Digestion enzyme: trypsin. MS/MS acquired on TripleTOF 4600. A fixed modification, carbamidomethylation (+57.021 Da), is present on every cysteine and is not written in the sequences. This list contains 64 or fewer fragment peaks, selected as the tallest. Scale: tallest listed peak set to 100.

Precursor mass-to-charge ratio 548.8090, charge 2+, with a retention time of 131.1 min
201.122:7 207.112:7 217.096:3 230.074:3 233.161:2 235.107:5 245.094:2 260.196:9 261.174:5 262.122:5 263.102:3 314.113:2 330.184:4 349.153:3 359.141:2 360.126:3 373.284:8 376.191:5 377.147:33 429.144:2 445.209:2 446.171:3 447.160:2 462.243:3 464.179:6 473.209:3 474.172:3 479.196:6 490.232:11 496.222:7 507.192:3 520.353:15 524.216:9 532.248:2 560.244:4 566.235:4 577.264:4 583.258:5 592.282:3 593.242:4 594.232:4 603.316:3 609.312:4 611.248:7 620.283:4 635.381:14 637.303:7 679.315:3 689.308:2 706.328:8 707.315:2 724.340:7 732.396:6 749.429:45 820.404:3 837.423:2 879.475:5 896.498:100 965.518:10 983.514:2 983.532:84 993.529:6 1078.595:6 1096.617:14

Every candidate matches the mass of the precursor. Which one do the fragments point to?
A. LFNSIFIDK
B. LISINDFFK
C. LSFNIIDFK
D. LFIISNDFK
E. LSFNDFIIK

E (LSFNDFIIK). Matched fragment ions of the b and y series: 3 for A, 1 for B, 6 for C, 1 for D and 12 for E.

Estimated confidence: 0.99
Explained peaks:
y2	260.196
y3	373.284
y4	520.353
y5	635.381
y6	749.429
y7	896.498
y8	983.514
b2	201.122
b4	462.243
b5	577.264
b6	724.340
b7	837.423
y6-NH3	732.396
y7-NH3	879.475
y8-H2O	965.518
b3-H2O	330.184
b4-NH3	445.209
b5-NH3	560.244
b6-H2O	706.328
b6-NH3	707.315
b7-NH3	820.404
precursor	1096.617
int(SF)	235.107
int(FN)	262.122
int(SFN)	349.153
int(DFI)	376.191
int(FND)	377.147
int(SFND)	464.179
int(NDFI)	490.232
int(FNDF)	524.216